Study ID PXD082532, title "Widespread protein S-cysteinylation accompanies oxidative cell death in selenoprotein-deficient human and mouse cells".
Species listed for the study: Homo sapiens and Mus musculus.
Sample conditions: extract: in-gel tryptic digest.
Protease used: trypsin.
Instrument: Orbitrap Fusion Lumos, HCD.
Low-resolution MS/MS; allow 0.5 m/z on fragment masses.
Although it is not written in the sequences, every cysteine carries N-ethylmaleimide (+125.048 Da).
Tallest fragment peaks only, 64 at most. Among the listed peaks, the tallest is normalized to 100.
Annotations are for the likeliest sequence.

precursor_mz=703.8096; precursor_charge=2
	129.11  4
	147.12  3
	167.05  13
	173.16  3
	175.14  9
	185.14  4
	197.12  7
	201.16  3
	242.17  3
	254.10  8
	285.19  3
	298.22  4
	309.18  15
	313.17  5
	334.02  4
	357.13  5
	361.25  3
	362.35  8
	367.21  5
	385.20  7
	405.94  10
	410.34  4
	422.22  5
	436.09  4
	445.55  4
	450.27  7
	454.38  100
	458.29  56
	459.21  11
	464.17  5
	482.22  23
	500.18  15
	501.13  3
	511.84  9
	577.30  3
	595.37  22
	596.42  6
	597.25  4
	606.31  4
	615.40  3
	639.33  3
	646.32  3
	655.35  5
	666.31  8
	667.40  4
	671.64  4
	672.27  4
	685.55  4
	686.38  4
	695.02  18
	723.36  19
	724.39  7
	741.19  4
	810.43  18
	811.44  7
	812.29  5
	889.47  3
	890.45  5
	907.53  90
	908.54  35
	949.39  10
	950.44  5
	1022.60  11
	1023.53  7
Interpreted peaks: -
Proposed sequence: none found
Neutral mass: 1405.605 Da